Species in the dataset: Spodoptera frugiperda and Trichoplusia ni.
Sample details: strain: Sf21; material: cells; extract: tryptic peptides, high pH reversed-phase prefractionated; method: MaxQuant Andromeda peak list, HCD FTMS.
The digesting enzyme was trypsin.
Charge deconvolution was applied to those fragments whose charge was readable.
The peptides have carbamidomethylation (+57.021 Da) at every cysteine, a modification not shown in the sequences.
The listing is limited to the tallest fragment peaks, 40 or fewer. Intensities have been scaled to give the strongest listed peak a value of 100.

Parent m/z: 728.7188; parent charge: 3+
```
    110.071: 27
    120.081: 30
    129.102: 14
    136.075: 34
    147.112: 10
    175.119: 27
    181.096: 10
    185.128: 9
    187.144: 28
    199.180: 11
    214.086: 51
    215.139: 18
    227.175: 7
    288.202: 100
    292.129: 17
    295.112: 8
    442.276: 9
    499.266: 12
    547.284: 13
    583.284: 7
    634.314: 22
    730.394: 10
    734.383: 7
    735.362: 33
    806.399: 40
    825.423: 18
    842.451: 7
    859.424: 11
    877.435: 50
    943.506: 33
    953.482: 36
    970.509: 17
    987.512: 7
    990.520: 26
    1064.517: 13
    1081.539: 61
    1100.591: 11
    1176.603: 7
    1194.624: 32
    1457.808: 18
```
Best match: TLFHPTQQQLLAATSSGDIR - uncertain, 60%; else TIFHPTQQQLLAATSSGDIR - outside chance, 35%
The I/L forms fit the peaks equally well.
Precursor neutral mass: 2183.135 Da
Interpreted peaks (best match): 288.20 = y2 | 1081.54 = b9 | 877.44 = y9 | 806.40 = y8 | 953.48 = b8 | 735.36 = y7 | 1194.62 = b10 | 120.08 = imm(F) | 187.14 = a2 | 110.07 = imm(H) | 175.12 = y1 | 990.52 = y10 | 634.31 = y6 | 215.14 = b2 | 825.42 = b7 | 547.28 = y5 | 1064.52 = b9-NH3 | 499.27 = b4 | 859.42 = y9-H2O | 199.18 = internal-LL-CO | 185.13 = internal-LA | 583.28 = internal-PTQQQ | 1176.60 = b10-H2O | 227.18 = internal-LL